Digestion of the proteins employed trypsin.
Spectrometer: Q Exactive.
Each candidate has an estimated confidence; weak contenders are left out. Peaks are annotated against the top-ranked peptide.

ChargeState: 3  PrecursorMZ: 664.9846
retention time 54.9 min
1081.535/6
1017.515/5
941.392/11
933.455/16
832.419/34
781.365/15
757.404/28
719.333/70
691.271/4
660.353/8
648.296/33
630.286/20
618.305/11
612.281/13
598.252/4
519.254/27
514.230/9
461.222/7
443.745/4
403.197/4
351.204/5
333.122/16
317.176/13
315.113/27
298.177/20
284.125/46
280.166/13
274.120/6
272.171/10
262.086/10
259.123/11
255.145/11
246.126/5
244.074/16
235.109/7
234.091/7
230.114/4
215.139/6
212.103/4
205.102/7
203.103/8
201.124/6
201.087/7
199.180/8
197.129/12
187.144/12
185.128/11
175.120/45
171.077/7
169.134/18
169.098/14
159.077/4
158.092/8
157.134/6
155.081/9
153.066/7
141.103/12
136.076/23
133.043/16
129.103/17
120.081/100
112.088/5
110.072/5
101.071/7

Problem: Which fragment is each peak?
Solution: y1 (175.120), y4 (519.254), y5 (648.296), y6 (719.333), y7 (832.419), y8 (933.455), b2 (262.086), b3 (333.122), b6 (630.286), y1-NH3 (158.092), b2-H2O (244.074), b3-H2O (315.113), b6-H2O (612.281), a1 (133.043), a2 (234.091), internal AP-CO (141.103), internal LA-CO (157.134), internal AP (169.098), internal PV-CO (169.134), internal LA (185.128), internal TL-CO (187.144), internal PV (197.129), internal AE (201.087), internal VT (201.124), internal TQ-H2O (212.103), internal TL (215.139), internal TQ (230.114), internal PVT-H2O (280.166), internal PAD (284.125), internal PVT (298.177), Q immonium (101.071), R-NH3 immonium (112.088), F immonium (120.081)

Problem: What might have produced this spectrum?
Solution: C[Carbamidomethyl]TAPVTPADFTLAETQDR - almost certain, 99%

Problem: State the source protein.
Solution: PpiC domain-containing protein (HMPREF9195_01846, A0AA87TEE2, Treponema medium), residues 319 to 336.

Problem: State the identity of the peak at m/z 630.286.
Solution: The ion observed at m/z 630.286 is b6. It represents the first 6 residues (CTAPVT), charge 1+.

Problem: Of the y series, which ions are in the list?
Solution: y1, y4, y5, y6, y7 and y8.